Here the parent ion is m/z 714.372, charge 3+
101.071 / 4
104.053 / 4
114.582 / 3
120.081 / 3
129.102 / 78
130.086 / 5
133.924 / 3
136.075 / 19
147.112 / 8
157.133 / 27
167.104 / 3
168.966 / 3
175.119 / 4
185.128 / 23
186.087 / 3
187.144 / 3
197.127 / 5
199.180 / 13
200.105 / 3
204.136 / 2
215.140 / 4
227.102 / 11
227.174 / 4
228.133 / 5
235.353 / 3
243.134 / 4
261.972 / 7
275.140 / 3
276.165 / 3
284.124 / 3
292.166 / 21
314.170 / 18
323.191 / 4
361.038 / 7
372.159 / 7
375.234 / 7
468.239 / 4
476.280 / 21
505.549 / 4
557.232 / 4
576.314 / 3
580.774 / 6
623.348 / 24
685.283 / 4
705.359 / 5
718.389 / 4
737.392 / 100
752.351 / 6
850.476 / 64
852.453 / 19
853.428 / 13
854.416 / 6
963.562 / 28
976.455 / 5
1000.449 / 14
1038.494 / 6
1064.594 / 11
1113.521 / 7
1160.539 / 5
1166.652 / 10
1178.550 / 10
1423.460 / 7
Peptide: YKPEMQAQTTLINFTVTR (99%)
PTMs: none | Explained intensity: 55% | Bond coverage: 11 of 17 | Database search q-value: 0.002 | Measured neutral mass: 2140.094 Da
Peak annotations: 101.07 [imm Q]; 104.05 [imm M]; 120.08 [imm F]; 136.08 [imm Y]; 175.12 [y1]; 187.14 [internal-TL-CO]; 197.13 [internal-TL-H2O]; 199.18 [internal-LI-CO]; 200.11 [internal-QA]; 215.14 [internal-TL]; 227.10 [internal-PE]; 227.17 [internal-LI]; 228.13 [internal-IN]; 275.14 [b2-NH3]; 276.17 [y2]; 292.17 [b2]; 375.23 [y3]; 476.28 [y4]; 580.77 [b10-H2O++]; 623.35 [y5]; 737.39 [y6]; 850.48 [y7]; 963.56 [y8]; 976.46 [b8]; 1064.59 [y9]; 1160.54 [b10-H2O]; 1178.55 [b10]

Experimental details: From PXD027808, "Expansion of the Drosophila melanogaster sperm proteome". The origin of the sample is Drosophila melanogaster. Sample details: strain: w1118; material: sperm from seminal vesicles; time: 7 days old; medium: cornmeal medium. Peptides were produced with trypsin as the protease. The mass spectrometer used for acquisition was Q Exactive.